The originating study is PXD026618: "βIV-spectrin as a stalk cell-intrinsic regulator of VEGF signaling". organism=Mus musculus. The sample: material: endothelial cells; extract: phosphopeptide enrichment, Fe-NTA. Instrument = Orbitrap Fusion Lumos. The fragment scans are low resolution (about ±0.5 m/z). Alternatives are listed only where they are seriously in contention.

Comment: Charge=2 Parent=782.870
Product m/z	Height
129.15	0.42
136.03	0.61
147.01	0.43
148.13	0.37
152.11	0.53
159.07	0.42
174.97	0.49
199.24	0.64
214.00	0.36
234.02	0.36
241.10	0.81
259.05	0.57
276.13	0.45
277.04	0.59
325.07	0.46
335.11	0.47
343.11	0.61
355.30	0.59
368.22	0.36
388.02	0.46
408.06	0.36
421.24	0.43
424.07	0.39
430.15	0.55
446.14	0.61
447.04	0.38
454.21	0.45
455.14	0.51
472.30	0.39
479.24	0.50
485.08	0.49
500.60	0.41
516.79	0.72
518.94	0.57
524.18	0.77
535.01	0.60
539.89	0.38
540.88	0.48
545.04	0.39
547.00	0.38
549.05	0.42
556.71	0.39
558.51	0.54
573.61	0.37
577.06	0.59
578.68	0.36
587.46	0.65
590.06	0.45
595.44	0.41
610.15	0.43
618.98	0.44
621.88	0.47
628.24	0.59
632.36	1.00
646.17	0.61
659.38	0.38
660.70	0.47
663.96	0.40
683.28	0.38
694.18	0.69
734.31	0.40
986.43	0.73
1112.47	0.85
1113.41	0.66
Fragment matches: 174.97 [y(1) +R], 276.13 [y(2) +T], 446.14 [y(4) +AV], 632.36 [y(6) +GE], 986.43 [y(9) +PEQ], 355.30 [b(3) +LLQ], 1112.47 [y(11)-H3PO4], 199.24 [a(2)], 734.31 [parent-H3PO4++], 1113.41 [y(11)-H3PO4 isotope]
Peptide candidates:
  LLQGS(+79.97)PEQGEAVTR (near certain, 99%)
Modifications: phosphorylation on S5
Species: Mus musculus
Stretches of unproven order: L1-Q3, G4-S5, P6-Q8, G9-E10, A11-V12